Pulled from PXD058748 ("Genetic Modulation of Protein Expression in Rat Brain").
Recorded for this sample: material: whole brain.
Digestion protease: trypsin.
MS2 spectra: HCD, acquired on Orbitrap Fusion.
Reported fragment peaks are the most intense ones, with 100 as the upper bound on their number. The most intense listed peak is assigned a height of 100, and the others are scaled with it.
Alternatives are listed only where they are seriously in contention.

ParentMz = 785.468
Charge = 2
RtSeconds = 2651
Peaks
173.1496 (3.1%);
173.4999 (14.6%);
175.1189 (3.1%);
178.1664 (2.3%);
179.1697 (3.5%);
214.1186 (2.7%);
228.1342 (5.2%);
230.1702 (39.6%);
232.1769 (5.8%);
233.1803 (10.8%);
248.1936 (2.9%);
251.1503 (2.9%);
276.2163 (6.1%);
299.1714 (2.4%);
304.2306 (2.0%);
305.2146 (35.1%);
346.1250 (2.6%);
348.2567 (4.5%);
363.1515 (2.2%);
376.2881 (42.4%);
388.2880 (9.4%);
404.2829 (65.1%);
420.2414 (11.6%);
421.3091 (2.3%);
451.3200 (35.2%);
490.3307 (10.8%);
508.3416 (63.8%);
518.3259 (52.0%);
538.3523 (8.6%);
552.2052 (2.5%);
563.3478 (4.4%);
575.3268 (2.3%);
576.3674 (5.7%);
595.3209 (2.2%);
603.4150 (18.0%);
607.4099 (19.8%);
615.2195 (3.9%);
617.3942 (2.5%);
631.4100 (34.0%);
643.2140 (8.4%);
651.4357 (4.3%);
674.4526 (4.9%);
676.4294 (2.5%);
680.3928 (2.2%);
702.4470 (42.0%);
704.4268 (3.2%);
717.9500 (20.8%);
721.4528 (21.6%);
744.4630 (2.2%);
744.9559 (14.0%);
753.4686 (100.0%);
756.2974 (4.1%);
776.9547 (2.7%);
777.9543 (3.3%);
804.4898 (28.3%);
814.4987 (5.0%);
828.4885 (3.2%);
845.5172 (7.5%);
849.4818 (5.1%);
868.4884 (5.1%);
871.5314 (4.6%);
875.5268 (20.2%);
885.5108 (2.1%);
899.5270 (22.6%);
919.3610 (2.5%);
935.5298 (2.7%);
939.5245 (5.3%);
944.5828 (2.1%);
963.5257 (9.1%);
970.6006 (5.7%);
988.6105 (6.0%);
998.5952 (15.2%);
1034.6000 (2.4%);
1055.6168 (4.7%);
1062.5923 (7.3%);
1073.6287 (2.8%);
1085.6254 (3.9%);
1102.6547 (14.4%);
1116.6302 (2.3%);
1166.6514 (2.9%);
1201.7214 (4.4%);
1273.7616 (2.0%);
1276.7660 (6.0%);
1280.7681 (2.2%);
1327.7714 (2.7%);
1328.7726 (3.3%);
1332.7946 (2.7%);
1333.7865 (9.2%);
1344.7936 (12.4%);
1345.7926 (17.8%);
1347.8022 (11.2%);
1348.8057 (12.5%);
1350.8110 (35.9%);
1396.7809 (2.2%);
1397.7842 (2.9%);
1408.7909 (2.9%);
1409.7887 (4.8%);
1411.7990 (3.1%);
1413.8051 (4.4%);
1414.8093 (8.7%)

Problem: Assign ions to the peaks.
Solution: 451.32 = y1 +K(+304.21), 508.34 = y2 +G, 607.41 = y3 +V, 721.45 = y4 +N, 868.49 = y5 +M(+15.99), 939.52 = y6 +A, 1166.65 = y8 +NL, 404.28 = b1 +(+304.21)-V, 518.33 = b2 +N, 631.41 = b3 +L, 702.45 = b4 +A, 849.48 = b5 +M(+15.99), 963.53 = b6 +N, 1062.59 = b7 +V, 704.43 = y4-NH3, 804.49 = y5-CH4SO, 875.53 = y6-CH4SO, 988.61 = y7-CH4SO, 1102.65 = y8-CH4SO, 899.53 = b6-CH4SO, 998.60 = b7-CH4SO, 1055.62 = b8-CH4SO, 376.29 = a1, 490.33 = a2, 603.42 = a3, 674.45 = a4, 935.53 = a6, 1034.60 = a7, 753.47 = precursor-CH4SO 2+, 776.95 = precursor-NH3 2+, 299.17 = NLA internal, 305.21 = whole tag

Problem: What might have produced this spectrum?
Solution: (+304.21)-VNLAM(+15.99)NVGK(+304.21)
Estimated probability: 99%

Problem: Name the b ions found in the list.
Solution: b1, b2, b3, b4, b5, b6 and b7.

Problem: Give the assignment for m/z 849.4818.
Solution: The peak at m/z 849.4818 is b5: the first 5 residues (VNLAM), charge 1+.

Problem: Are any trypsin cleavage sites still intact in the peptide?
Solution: Zero missed sites.